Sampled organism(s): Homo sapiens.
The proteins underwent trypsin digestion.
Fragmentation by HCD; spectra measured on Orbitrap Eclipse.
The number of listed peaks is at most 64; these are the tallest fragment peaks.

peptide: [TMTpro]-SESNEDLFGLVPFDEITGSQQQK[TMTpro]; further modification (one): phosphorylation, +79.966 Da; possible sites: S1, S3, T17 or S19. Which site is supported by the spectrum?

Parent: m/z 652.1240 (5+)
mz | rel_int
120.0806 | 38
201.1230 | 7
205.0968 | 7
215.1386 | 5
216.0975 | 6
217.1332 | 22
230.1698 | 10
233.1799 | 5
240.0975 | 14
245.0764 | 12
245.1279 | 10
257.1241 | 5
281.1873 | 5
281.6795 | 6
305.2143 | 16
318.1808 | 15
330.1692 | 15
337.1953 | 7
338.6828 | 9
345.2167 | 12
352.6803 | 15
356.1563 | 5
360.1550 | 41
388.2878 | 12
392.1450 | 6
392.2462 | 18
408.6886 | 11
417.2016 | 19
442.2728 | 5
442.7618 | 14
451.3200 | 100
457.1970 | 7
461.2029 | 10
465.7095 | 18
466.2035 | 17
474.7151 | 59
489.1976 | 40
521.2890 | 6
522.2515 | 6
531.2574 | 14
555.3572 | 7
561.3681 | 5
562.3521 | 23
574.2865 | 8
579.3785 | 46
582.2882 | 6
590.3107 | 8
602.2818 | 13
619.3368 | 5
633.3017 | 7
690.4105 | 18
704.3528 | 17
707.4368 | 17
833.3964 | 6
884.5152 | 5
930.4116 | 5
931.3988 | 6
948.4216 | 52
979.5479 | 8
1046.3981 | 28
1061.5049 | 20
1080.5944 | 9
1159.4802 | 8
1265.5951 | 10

The site is S3, that is, [TMTpro]-SES[Phospho]NEDLFGLVPFDEITGSQQQK[TMTpro]. Supporting ion data: b1 at 392.2462 and b2 at 521.2890. Fit: S3, not S1. The assignment to S3 agrees with b6 at 1046.3981, y7 at 1080.5944 and b7 at 1159.4802, while the assignment to T17 does not. When tested against y6 at 979.5479, b6 at 1046.3981 and y7 at 1080.5944, the placement at S3 holds and the placement at S19 does not.

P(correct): 0.99
Ion assignments: [(451.3200, "y1"), (948.4216, "b6-H3PO4"), (579.3785, "y2"), (360.1550, "int. PFD"), (489.1976, "int. PFDE"), (120.0806, "F immonium"), (1046.3981, "b6"), (562.3521, "y2-NH3"), (217.1332, "int. PF-CO"), (1061.5049, "b7-H3PO4"), (690.4105, "y3-NH3"), (392.2462, "b1"), (707.4368, "y3"), (704.3528, "b4-H3PO4"), (305.2143, "cleaved tag"), (318.1808, "int. LFG"), (602.2818, "int. PFDEI"), (245.0764, "int. ED"), (1265.5951, "b9-H3PO4"), (245.1279, "int. PF"), (1080.5944, "y7"), (979.5479, "y6"), (1159.4802, "b7"), (590.3107, "b3-H3PO4"), (205.0968, "int. FG"), (833.3964, "b5-H3PO4"), (216.0975, "int. SQ"), (392.1450, "int. FDE"), (521.2890, "b2"), (281.6795, "y2-NH3 2+"), (561.3681, "y2-H2O"), (215.1386, "int. IT"), (257.1241, "int. QQ")]